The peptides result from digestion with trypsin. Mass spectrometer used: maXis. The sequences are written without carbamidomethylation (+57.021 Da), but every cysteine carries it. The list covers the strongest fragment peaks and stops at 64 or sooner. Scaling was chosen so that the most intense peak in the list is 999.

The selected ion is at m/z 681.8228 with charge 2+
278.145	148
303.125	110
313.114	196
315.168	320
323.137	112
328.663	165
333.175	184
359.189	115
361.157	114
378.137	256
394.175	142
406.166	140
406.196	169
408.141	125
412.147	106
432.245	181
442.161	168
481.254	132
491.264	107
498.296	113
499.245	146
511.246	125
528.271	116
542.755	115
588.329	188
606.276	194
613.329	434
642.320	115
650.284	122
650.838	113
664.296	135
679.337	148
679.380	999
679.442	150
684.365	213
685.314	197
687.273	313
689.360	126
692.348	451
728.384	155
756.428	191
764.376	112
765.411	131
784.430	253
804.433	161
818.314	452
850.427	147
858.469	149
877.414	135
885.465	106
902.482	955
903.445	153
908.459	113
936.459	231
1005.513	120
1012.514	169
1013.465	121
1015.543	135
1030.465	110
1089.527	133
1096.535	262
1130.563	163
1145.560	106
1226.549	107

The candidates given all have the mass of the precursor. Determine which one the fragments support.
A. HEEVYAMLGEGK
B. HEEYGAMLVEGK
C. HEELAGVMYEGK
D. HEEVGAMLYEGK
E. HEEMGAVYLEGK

Answer: B
b and y ions matched: 3 for A, 7 for B, 3 for C, 3 for D and 3 for E.

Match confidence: almost certain, 99%
Marked peaks:
  333.175 y3
  432.245 y4
  804.433 y8
  1096.535 y10
  687.273 b6
  818.314 b7
  1030.465 b9
  315.168 y3-H2O
  378.137 b3-H2O